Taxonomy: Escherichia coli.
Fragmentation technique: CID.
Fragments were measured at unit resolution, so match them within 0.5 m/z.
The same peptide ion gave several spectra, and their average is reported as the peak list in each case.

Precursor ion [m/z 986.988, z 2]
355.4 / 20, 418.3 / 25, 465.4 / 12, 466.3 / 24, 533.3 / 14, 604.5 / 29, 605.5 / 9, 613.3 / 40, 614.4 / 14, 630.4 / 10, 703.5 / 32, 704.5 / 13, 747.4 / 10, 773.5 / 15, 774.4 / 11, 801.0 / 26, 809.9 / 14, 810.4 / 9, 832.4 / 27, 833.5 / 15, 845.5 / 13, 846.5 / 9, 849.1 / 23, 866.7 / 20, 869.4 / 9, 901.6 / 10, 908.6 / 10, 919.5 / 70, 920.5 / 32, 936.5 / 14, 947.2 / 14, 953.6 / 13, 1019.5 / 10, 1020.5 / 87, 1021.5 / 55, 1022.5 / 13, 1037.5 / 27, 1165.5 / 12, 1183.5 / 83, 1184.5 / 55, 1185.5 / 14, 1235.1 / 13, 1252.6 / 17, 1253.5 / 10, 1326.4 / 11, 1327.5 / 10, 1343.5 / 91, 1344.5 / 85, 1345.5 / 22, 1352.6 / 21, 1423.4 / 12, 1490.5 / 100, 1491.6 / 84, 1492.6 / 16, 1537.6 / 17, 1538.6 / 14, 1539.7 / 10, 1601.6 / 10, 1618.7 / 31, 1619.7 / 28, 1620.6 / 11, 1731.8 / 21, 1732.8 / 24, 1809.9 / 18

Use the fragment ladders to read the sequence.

In neutral form, the 2+ precursor at m/z 986.988 has a mass of 1971.961 Da.

The y series is read from the C-terminus and starts from water plus a proton (19.018):
y 418.3: +399.3 = an open gap
y 533.3: +115.0 = D
y 604.5: +71.2 = A
y 703.5: +99.0 = V
y 832.4: +128.9 = E
y 919.5: +87.1 = S
y 1020.5: +101.0 = T
y 1183.5: +163.0 = Y
y 1343.5: +160.0 = a gap consistent with C + G
y 1490.5: +147.0 = F
y 1618.7: +128.2 = K/Q
y 1731.8: +113.1 = L/I
From the final y ion to the full peptide (MH+): 241.2 = a gap consistent with K/Q + L/I

The b ladder begins at 1.007 (a proton) and is read from the N-terminus:
b 355.4: +354.4 = an open gap
b 630.4: +275.0 = a gap consistent with F + K/Q, or K/Q + M(+15.99)
b 953.6: +323.2 = a gap consistent with H + W

That gives <gap 241.2>L(K/Q)F<gap 160.0>YTSEVAD<gap 399.3>; these steps do not settle the rest. Each L may be isoleucine.

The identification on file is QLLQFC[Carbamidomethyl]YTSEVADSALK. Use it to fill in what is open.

- QL: calculated 241.143, observed 241.2
- C[Carbamidomethyl]: calculated 160.031, observed 160.0
- SALK: calculated 399.248, observed 399.3
Total: 1971.961 Da calculated, 1971.961 Da from the precursor.

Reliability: high, 99%
What each peak is: 1490.5 (y13), 1343.5 (y12), 1020.5 (y10), 1344.5 (y12 iso1), 1491.6 (y13 iso1), 1183.5 (y11), 919.5 (y9), 1021.5 (y10 iso1), 1184.5 (y11 iso1), 613.3 (b5-NH3), 703.5 (y7), 920.5 (y9 iso1), 1618.7 (y14), 604.5 (y6), 1619.7 (y14 iso1), 1037.5 (b8-NH3), 832.4 (y8), 801.0 (y14-H2O²⁺), 418.3 (y4), 1732.8 (y15 iso1), 466.3 (b4-NH3), 1352.6 (b11-NH3), 1731.8 (y15), 355.4 (b3), 866.7 (y15²⁺), 1809.9 (b16-NH3), 1252.6 (b10-H2O), 1537.6 (b13-H2O), 773.5 (b6-NH3), 833.5 (y8 iso1), 1538.6 (b13-H2O iso1), 936.5 (b7-NH3), 809.9 (y14²⁺), 614.4 (b5-NH3 iso1), 533.3 (y5), 953.6 (b7), 704.5 (y7 iso1), 1165.5 (y11-H2O), 465.4 (b4-H2O), 1601.6 (y14-NH3), 630.4 (b5), 605.5 (y6 iso1)